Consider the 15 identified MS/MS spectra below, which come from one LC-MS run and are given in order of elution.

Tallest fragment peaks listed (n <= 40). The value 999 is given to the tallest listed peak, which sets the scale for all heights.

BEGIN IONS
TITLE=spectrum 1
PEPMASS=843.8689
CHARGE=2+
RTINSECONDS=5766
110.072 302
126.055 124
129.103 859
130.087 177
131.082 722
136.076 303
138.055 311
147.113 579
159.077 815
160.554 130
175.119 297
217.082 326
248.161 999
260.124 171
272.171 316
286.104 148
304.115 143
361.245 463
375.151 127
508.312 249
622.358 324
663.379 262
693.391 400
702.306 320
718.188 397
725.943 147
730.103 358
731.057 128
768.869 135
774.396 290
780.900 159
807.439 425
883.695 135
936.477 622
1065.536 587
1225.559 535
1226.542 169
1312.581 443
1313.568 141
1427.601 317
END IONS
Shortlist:
- SATDSC[Carbamidomethyl]EENANFITK [0.99]
Monoisotopic mass: 1685.7203 Da
Explained intensity: 68%
Fragment ions:
y1-H2O	129.103
y1-NH3	130.087
a2	131.082
y1	147.113
b2	159.077
internal TD	217.082
y2	248.161
b3	260.124
internal TDS-H2O	286.104
internal TDS	304.115
y3	361.245
b4	375.151
y4	508.312
y5	622.358
y6	693.391
y7	807.439
y8	936.477
y9	1065.536
y10	1225.559
y11	1312.581
y12	1427.601

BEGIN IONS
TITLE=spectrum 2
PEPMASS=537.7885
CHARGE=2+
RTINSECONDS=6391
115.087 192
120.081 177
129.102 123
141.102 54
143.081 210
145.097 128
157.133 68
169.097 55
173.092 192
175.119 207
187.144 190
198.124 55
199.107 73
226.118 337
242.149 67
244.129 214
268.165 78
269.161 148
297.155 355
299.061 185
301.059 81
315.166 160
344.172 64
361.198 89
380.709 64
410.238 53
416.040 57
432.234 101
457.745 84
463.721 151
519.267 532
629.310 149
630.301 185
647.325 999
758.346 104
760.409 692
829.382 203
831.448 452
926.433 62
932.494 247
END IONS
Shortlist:
- AATAIQSAWR [0.99]
Monoisotopic mass: 1073.5618 Da
Explained intensity: 76%
Fragment ions:
a2	115.087
b2	143.081
internal AT-CO	145.097
internal AT	173.092
y1	175.119
b3-H2O	226.118
internal IQ	242.149
b3	244.129
b4-H2O	297.155
b4	315.166
y2-NH3	344.172
y2	361.198
y6 2+	380.709
b5-H2O	410.238
y3	432.234
y8-H2O 2+	457.745
y4	519.267
y5-H2O	629.310
y5-NH3	630.301
y5	647.325
y6	760.409
y7	831.448
y8	932.494

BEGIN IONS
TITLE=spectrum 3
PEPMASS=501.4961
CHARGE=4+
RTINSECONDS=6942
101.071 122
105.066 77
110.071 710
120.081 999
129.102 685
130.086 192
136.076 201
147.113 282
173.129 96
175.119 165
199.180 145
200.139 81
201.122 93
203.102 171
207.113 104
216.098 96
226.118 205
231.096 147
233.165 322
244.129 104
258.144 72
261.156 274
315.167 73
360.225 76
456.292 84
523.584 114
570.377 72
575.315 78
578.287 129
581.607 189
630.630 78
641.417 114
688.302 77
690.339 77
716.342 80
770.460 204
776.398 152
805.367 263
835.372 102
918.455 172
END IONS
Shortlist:
- LFSSHYNVHIDDSQVNK [0.99]
Monoisotopic mass: 2001.9545 Da
Explained intensity: 69%
Fragment ions:
imm Q	101.071
imm H	110.071
imm F	120.081
y1-H2O	129.102
y1-NH3	130.086
imm Y	136.076
y1	147.113
internal SQ	216.098
a2	233.165
y2-NH3	244.129
b2	261.156
internal SQV	315.167
y3	360.225
y13 3+	523.584
y5	575.315
b15 3+	581.607
y16 3+	630.630
y6	690.339
y12 2+	716.342
y7	805.367
y8	918.455

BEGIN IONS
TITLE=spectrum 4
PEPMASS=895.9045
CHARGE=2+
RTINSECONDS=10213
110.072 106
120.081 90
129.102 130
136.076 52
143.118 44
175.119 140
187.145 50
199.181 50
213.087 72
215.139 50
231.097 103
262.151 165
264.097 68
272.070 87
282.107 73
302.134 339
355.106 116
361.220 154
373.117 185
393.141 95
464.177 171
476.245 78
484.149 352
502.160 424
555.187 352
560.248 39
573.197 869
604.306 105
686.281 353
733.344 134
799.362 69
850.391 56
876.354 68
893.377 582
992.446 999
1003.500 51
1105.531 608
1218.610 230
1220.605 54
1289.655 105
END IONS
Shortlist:
- [Gln->pyro-Glu]-QC[Carbamidomethyl]TEALIVC[Carbamidomethyl]EQDVSR [0.99]
Monoisotopic mass: 1789.7975 Da
Explained intensity: 85%
Fragment ions:
y1	175.119
internal TE-H2O	213.087
internal TE	231.097
y2	262.151
b2	272.070
internal TEA	302.134
b3-H2O	355.106
y3	361.220
b3	373.117
y4	476.245
b4-H2O	484.149
b4	502.160
b5-H2O	555.187
b5	573.197
y5	604.306
b6	686.281
y6	733.344
b7	799.362
y7-NH3	876.354
y7	893.377
y8	992.446
y9	1105.531
y10	1218.610
y11	1289.655

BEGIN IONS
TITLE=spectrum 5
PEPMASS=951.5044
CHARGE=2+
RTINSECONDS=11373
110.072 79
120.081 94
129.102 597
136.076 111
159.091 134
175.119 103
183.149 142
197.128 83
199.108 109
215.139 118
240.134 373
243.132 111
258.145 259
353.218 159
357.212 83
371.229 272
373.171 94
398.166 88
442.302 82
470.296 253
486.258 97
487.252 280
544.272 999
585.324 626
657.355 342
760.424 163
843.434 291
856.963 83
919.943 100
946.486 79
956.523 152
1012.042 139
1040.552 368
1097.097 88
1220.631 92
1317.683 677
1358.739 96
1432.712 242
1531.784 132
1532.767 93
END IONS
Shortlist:
- KEIVDPTYLWIGPNEK [0.99]
Monoisotopic mass: 1900.9935 Da
Explained intensity: 80%
Fragment ions:
y1-H2O	129.102
imm Y	136.076
imm W	159.091
internal PT	199.108
internal EI-CO	215.139
b2-H2O	240.134
internal EI	243.132
b2	258.145
b3-H2O	353.218
b3	371.229
y3-NH3	373.171
internal GPNE	398.166
a4	442.302
b4	470.296
y4	487.252
y5	544.272
b5	585.324
y6	657.355
y7	843.434
b8	946.486
y8	956.523
y10	1220.631
y11	1317.683
b11	1358.739
y12	1432.712
y13	1531.784

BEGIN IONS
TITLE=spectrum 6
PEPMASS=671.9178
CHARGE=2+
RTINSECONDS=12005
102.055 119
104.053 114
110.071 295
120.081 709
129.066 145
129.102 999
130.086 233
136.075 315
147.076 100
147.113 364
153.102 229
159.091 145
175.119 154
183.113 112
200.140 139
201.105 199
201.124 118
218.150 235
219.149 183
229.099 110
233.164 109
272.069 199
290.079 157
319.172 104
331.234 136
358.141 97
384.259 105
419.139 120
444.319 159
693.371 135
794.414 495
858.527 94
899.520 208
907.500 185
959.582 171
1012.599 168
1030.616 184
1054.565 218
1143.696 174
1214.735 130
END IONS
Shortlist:
- KALATSVLDILAK [0.99]
Monoisotopic mass: 1341.8232 Da
Explained intensity: 45%
Fragment ions:
y1-H2O	129.102
y1-NH3	130.086
y1	147.113
b2-NH3	183.113
b2	200.140
y2-NH3	201.124
y2	218.150
y3	331.234
b4	384.259
y4	444.319
y8	858.527
b9	899.520
y9	959.582
b10	1012.599
y10	1030.616
y11	1143.696
y12	1214.735

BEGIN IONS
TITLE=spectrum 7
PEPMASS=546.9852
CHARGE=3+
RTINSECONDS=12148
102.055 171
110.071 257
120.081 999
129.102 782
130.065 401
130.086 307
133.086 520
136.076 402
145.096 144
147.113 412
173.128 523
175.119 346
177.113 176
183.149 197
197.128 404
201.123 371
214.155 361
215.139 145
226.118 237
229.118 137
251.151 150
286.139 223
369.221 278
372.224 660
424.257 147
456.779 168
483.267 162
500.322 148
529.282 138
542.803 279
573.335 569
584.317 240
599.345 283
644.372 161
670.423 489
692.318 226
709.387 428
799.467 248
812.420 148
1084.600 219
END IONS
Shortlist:
- QLSLLGDLEGLKPQK [0.99]
Monoisotopic mass: 1637.9352 Da
Explained intensity: 42%
Fragment ions:
imm E	102.055
y1-H2O	129.102
y1-NH3	130.086
y1	147.113
a2	214.155
internal LGD	286.139
y3	372.224
b4-H2O	424.257
y8 2+	456.779
y4	500.322
y10 2+	542.803
y11 2+	599.345
y6	670.423
b7-H2O	709.387
y7	799.467
y10	1084.600

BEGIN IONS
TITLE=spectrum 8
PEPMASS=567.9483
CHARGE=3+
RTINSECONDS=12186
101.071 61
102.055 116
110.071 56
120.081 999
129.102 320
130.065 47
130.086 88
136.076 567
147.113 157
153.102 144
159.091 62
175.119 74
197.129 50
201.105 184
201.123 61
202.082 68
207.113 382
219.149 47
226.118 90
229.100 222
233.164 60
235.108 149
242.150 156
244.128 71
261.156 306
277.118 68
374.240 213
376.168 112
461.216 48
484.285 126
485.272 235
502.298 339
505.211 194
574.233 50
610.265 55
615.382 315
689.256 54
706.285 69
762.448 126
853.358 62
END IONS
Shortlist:
- YAPMFESNFIQINK [0.99]
Monoisotopic mass: 1700.8232 Da
Explained intensity: 86%
Fragment ions:
imm Q	101.071
imm E	102.055
imm F	120.081
y1-H2O	129.102
y1-NH3	130.086
imm Y	136.076
y1	147.113
internal PM-CO	201.105
internal SN	202.082
a2	207.113
internal PM	229.100
b2	235.108
internal IQ	242.150
y2-NH3	244.128
y2	261.156
internal FE	277.118
y3	374.240
internal PMF	376.168
y4-H2O	484.285
y4-NH3	485.272
y4	502.298
internal PMFE	505.211
b5	610.265
y5	615.382
internal PMFESN	706.285
y6	762.448

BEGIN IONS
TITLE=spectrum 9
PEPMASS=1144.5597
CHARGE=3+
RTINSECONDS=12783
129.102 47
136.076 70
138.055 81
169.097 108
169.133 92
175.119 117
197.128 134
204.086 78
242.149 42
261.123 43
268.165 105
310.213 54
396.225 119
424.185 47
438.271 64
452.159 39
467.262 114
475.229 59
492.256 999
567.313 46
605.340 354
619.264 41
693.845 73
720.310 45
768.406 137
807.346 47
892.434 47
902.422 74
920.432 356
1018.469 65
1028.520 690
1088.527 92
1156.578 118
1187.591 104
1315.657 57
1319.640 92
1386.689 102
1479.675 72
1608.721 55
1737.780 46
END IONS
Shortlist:
- KC[Carbamidomethyl]C[Carbamidomethyl]GLTSLPAVQAPVIQEC[Carbamidomethyl]YQPYYLPGYR [0.99]
Monoisotopic mass: 3430.6512 Da
Explained intensity: 94%
Fragment ions:
imm Y	136.076
internal PA	169.097
internal PV-CO	169.133
y1	175.119
internal PV	197.128
internal IQ	242.149
internal PY	261.123
internal PAV	268.165
internal PVI	310.213
internal PAVQ	396.225
internal PYY	424.185
internal PVIQ	438.271
internal C[Carbamidomethyl]YQ	452.159
internal PAVQA	467.262
y4-NH3	475.229
y4	492.256
internal PVIQE	567.313
y5	605.340
b5	619.264
b13 2+	693.845
b6	720.310
y6	768.406
b7	807.346
a8	892.434
b8-H2O	902.422
b8	920.432
y8	1028.520
b10	1088.527
y9	1156.578
b11	1187.591
b12	1315.657
y10	1319.640
b13	1386.689
y11	1479.675
y12	1608.721

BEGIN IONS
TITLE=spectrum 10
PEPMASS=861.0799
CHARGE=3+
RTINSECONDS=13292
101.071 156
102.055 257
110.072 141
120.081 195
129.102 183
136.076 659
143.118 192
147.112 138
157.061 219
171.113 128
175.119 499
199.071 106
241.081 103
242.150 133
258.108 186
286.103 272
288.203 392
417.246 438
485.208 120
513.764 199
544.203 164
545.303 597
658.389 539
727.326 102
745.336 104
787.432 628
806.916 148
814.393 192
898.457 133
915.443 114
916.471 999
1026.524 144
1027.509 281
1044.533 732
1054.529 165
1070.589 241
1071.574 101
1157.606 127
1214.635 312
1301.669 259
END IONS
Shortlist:
- SSEPSGSLGLSDYSGLQEELQELR [0.99]
Monoisotopic mass: 2580.2191 Da
Explained intensity: 81%
Fragment ions:
imm Q	101.071
imm E	102.055
imm Y	136.076
internal LG-CO	143.118
b2-H2O	157.061
internal LG	171.113
y1	175.119
internal LQ	242.150
internal QE	258.108
b3-H2O	286.103
y2	288.203
y3	417.246
y8-H2O 2+	513.764
y4	545.303
y5	658.389
b8-H2O	727.326
b8	745.336
y6	787.432
y7-H2O	898.457
b10	915.443
y7	916.471
y8-H2O	1026.524
y8-NH3	1027.509
y8	1044.533
y9	1157.606
y10	1214.635
y11	1301.669

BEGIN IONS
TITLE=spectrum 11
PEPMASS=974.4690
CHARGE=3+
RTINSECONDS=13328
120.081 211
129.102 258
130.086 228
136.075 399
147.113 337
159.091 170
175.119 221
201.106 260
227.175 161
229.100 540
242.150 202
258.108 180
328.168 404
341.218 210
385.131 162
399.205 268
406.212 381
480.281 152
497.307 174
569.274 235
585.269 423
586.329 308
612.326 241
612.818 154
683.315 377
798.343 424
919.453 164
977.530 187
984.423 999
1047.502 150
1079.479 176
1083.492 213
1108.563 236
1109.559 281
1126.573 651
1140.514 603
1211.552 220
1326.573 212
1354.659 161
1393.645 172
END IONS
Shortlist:
- QLVGVDLNTGEPMVAADAGVWDNYC[Carbamidomethyl]VK [0.99]
Monoisotopic mass: 2920.3735 Da
Explained intensity: 80%
Fragment ions:
y1-H2O	129.102
y1-NH3	130.086
imm Y	136.075
y1	147.113
imm W	159.091
internal PM-CO	201.106
internal PM	229.100
b2	242.150
internal AAD	258.108
internal PMV	328.168
b3	341.218
internal PMVA	399.205
y3	406.212
b5-NH3	480.281
b5	497.307
y4	569.274
internal PMVAAD	585.269
y5	683.315
y6	798.343
y7	984.423
y8	1083.492
b11-H2O	1108.563
b11-H2O isotope	1109.559
b11	1126.573
y9	1140.514
y10	1211.552
y11	1326.573
b13	1354.659

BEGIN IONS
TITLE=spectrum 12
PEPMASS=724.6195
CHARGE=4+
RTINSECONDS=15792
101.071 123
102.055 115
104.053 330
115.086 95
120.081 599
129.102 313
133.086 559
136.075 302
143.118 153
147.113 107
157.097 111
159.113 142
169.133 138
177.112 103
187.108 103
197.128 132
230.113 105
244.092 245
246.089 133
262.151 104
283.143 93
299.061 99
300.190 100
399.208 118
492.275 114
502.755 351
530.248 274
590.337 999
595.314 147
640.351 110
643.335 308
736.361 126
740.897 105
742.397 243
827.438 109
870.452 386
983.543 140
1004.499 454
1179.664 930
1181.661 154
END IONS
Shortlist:
- VGSPWIDQMTQTASDVPVLQVIMHSR [0.90]
Monoisotopic mass: 2894.4419 Da
Explained intensity: 57%
Fragment ions:
imm Q	101.071
imm M	104.053
a2	129.102
b2	157.097
internal VP-CO	169.133
internal VP	197.128
internal TQ	230.113
internal DQ	244.092
y2	262.151
y3	399.208
y8 2+	492.275
y4	530.248
y10 2+	590.337
b6	640.351
y5	643.335
y13 2+	740.897
y6	742.397
y7	870.452
y8	983.543
y10	1179.664

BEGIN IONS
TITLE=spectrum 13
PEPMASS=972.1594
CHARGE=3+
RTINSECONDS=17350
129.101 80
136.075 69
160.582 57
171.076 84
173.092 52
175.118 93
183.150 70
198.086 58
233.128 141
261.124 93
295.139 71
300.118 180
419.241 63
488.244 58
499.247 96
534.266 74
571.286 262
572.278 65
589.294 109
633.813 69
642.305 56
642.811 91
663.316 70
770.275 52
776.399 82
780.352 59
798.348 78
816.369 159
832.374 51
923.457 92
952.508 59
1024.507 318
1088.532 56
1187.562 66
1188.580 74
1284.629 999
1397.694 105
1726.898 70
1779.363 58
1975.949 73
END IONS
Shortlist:
- STEPSQSVPLYNTLLPYTFLEDMIR [0.90]
Monoisotopic mass: 2913.4470 Da
Explained intensity: 71%
Fragment ions:
imm Y	136.075
b2-H2O	171.076
y1	175.118
internal PY-CO	233.128
internal PY	261.124
b3-H2O	300.118
y3	419.241
internal PLYN	488.244
internal PSQSV	499.247
y4	534.266
internal PLYNT	589.294
y10-H2O 2+	633.813
y10 2+	642.811
y5	663.316
y6	776.399
b8-H2O	798.348
b8	816.369
y7	923.457
y8	1024.507
y9	1187.562
y10	1284.629
y11	1397.694

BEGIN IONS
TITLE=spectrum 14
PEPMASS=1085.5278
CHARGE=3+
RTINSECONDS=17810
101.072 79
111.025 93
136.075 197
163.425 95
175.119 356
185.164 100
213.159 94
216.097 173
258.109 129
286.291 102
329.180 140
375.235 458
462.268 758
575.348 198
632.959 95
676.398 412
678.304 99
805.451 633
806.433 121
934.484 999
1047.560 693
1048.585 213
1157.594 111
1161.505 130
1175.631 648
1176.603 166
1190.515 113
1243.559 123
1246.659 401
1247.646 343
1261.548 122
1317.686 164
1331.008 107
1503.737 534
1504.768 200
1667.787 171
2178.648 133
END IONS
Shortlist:
- DSLGGNC[Carbamidomethyl]NMVLVTNIYGEAAQLEETLSSLR [0.90]
Monoisotopic mass: 3253.5595 Da
Explained intensity: 78%
Fragment ions:
imm Q	101.072
imm Y	136.075
y1	175.119
internal VL-CO	185.164
internal VL	213.159
internal TN	216.097
internal GEA	258.109
internal TNI	329.180
y3	375.235
y4	462.268
y5	575.348
y6	676.398
y7	805.451
y8	934.484
y9	1047.560
y10-H2O	1157.594
b11	1161.505
y10	1175.631
b12-NH3	1243.559
y11	1246.659
y12	1317.686
y14	1503.737

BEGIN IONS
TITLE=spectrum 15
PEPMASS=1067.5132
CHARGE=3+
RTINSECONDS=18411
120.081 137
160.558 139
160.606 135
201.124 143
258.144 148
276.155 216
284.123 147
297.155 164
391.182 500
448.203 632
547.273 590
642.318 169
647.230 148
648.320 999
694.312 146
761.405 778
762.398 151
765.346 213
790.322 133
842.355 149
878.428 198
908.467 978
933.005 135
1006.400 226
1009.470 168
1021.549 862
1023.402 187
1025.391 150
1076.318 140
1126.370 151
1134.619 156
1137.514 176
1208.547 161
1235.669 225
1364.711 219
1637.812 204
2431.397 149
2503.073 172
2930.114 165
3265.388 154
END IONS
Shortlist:
- EGDSEFMNIIANEIGSEETLLFLTVGDEK [0.90]
Monoisotopic mass: 3199.5119 Da
Explained intensity: 68%
Fragment ions:
imm F	120.081
internal TV	201.124
y2-H2O	258.144
y2	276.155
y3	391.182
y4	448.203
y5	547.273
b6-H2O	647.230
y6	648.320
y7	761.405
y8	908.467
b9-NH3	1006.400
y9	1021.549
b9	1023.402
y10	1134.619
y11	1235.669
y12	1364.711
y15	1637.812

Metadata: The specimen is from Homo sapiens. The sample: material: ejaculated spermatozoa. Protease: trypsin. Method used for fragmentation: HCD.